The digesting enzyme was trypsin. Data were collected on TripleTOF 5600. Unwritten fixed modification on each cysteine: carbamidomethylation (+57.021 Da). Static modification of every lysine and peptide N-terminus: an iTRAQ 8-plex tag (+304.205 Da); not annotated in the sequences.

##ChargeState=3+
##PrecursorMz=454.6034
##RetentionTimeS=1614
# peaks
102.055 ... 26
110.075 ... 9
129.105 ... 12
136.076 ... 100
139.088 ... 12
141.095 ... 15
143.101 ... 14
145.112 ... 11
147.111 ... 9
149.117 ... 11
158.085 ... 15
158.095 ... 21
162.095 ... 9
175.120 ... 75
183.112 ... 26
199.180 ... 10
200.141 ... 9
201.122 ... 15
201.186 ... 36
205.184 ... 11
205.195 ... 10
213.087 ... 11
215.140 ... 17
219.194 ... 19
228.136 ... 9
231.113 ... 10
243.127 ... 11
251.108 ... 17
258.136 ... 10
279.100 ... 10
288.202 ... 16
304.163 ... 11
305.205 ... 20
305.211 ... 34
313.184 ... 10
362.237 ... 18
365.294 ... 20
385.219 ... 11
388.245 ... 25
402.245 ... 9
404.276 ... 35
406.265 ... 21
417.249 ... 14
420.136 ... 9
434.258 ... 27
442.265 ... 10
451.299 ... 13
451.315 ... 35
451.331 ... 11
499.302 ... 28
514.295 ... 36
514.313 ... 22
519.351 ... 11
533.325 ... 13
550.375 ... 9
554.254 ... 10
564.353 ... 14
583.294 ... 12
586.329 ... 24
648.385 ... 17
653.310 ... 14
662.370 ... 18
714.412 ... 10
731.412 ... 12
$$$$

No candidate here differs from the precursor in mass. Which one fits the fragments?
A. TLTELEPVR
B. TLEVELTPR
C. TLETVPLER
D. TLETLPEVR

Best fit: C
Per candidate, the matched b and y ions number 3 for A, 5 for B, 8 for C and 5 for D.

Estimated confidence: 90%
Assigned peaks:
mz,ion
175.120,y1
304.163,y2
417.249,y3
514.295,y4
714.412,y6
406.265,b1
519.351,b2
648.385,b3
158.095,y1-NH3
731.412,b4-H2O
102.055,imm. E